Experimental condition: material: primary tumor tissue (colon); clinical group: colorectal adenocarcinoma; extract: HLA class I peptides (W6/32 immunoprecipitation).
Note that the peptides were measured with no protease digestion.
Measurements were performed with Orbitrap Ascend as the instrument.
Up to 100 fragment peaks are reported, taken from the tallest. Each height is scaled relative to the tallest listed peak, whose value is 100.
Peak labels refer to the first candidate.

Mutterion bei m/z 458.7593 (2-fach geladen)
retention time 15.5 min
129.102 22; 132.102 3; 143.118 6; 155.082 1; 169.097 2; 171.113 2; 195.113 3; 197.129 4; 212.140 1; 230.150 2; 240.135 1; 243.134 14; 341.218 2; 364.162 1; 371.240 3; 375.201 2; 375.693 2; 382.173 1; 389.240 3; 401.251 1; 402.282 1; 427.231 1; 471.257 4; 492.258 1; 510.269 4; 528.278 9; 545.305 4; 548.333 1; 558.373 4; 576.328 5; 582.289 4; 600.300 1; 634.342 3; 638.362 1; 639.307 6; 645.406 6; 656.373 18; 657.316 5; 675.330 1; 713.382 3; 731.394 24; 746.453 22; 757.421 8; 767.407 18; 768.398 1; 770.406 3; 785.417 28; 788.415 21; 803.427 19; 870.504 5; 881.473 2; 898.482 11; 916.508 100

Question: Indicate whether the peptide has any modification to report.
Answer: No modifications to list.

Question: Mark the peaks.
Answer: y1 +L at 132.102, y3 +KE at 389.240, y6 +GST at 634.342, y7 +P at 731.394, y8 +G at 788.415, b5 at 427.231, b6 +T at 528.278, b7 +K at 656.373, b8 +E at 785.417, y2-H2O at 243.134, y7-H2O at 713.382, y8-H2O at 770.406, b2-NH3 at 169.097, b6-H2O at 510.269, b7-H2O at 638.362, b8-H2O at 767.407, a8 at 757.421, prec at 916.508, int(PGSTK) at 471.257, int(PGSTKE) at 600.300

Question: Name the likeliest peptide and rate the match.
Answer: KGPGSTKEL
Chance of being right: 99%
Likely co-fragmented peptide: AVTSGVVRK/2 at m/z 458.78, with b2 at 171.113, y3 at 402.282, y5 at 558.373, y6 at 645.406, y7 at 746.453